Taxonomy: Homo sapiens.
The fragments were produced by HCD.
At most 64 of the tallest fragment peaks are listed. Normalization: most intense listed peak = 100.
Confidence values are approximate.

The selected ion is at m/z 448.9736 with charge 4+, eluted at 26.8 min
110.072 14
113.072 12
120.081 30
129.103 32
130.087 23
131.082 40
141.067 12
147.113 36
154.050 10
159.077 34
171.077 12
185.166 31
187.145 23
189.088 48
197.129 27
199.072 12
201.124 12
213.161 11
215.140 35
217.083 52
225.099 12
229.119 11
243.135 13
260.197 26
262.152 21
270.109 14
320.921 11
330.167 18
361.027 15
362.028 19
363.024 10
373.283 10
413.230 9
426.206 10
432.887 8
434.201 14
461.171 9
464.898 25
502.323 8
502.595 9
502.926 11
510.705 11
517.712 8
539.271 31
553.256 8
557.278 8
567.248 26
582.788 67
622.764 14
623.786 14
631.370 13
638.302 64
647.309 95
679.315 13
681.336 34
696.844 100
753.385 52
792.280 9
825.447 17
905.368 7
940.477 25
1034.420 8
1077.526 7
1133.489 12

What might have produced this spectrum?
ASELVESHDGHEEIIK (confident, 99%)

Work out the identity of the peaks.
- 110.072: imm. H
- 129.103: y1-H2O
- 130.087: y1-NH3
- 131.082: a2
- 141.067: b2-H2O
- 147.113: y1
- 159.077: b2
- 185.166: int. LV-CO
- 187.145: y3^2
- 189.088: int. SE-CO
- 199.072: int. SE-H2O
- 201.124: int. VE-CO
- 213.161: int. LV
- 215.140: int. EL-CO
- 217.083: int. SE
- 225.099: int. SH
- 229.119: int. VE
- 243.135: int. EL
- 260.197: y2
- 270.109: b3-H2O
- 330.167: int. SEL
- 373.283: y3
- 413.230: y7^2
- 464.898: y12^3
- 502.323: y4
- 502.595: y13^3
- 502.926: y13^3 M+1
- 539.271: y9^2
- 582.788: y10^2
- 631.370: y5
- 638.302: y11-H2O^2
- 647.309: y11^2
- 696.844: y12^2
- 753.385: y13^2
- 825.447: y7
- 940.477: y8
- 1077.526: y9